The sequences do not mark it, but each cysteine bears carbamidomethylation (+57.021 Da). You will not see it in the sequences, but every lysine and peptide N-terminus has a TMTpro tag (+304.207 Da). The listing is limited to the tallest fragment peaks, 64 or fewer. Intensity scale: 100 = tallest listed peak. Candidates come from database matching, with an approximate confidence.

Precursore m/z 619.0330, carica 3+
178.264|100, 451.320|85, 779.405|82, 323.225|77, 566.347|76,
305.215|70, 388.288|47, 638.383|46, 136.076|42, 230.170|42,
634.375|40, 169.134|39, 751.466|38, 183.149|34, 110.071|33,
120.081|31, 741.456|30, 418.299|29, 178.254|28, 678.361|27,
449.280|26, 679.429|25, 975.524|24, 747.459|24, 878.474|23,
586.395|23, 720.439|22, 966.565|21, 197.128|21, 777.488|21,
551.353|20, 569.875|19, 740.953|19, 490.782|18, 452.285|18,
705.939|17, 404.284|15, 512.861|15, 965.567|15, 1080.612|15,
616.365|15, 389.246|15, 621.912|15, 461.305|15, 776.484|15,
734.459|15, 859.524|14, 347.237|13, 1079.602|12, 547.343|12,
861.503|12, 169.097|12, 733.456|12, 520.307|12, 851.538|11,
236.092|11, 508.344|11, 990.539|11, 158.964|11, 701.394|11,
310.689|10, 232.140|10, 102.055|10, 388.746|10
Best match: FVSLVDNPIDK
Posterior probability: 99%
Mods: only the fixed ones
Monoisotopic mass: 1854.0748 Da
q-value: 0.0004
Protein match: Leucine-rich repeat-containing protein 2 (Lrrc2, Q8VDB8)
Position in protein: 311-321
Taxon: Mus musculus
What each peak is:
120.081,immonium F
305.215,tag ion
388.746,y4^2
451.320,y1
452.285,b1
551.353,b2
566.347,y2
638.383,b3
679.429,y3
733.456,b4-18
751.466,b4
776.484,y4
965.567,b6
1079.602,b7
1080.612,b7 13C

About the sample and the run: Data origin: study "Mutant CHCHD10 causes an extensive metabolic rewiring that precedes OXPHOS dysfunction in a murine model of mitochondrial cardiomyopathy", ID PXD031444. In terms of species, the sample is from Mus musculus. Recorded for this sample: material: heart. enzyme=trypsin. For these measurements the instrument was Orbitrap Fusion Lumos and fragmentation was done by HCD.